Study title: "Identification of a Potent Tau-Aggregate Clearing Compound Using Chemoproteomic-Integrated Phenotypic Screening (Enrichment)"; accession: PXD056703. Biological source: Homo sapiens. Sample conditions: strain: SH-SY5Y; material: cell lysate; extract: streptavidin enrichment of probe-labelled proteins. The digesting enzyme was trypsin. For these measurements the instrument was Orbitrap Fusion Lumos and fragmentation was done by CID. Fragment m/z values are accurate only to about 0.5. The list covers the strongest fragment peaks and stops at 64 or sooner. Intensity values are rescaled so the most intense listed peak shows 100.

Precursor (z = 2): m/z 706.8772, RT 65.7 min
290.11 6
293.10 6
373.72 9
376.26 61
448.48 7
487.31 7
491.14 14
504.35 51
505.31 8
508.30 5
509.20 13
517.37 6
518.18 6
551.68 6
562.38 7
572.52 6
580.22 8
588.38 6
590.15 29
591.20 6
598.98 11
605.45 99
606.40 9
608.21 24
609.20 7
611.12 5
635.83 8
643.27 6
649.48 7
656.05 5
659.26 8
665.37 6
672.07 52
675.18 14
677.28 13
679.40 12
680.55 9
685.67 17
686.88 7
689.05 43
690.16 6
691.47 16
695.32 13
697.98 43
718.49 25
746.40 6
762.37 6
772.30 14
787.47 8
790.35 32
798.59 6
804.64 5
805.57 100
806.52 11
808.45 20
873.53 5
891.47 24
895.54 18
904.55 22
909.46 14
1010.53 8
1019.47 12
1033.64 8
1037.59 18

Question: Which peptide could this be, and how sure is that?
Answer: ESYEVSLTQK(+229.16)
Estimated confidence: 0.99
Alternative assignments: none close

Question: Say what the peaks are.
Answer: 805.57 is y5 | 605.45 is y3 | 376.26 is y1 | 504.35 is y2 | 697.98 is parent-H2O^2+ | 790.35 is b7-H2O | 718.49 is y4 | 891.47 is b8-H2O | 608.21 is b5 | 904.55 is y6 | 808.45 is b7 | 1037.59 is b9 | 491.14 is b4-H2O | 909.46 is b8 | 695.32 is b6 | 509.20 is b4 | 677.28 is b6-H2O | 1019.47 is b9-H2O | 598.98 is y8^2+ | 806.52 is y5 iso1 | 606.40 is y3 iso1 | 787.47 is y5-H2O | 1033.64 is y7 | 505.31 is y2 iso1 | 609.20 is b5 iso1 | 487.31 is y2-NH3 | 517.37 is y7^2+ | 588.38 is y3-NH3

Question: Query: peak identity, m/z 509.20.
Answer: m/z 509.20 is b4: the first 4 residues (ESYE), charge 1+.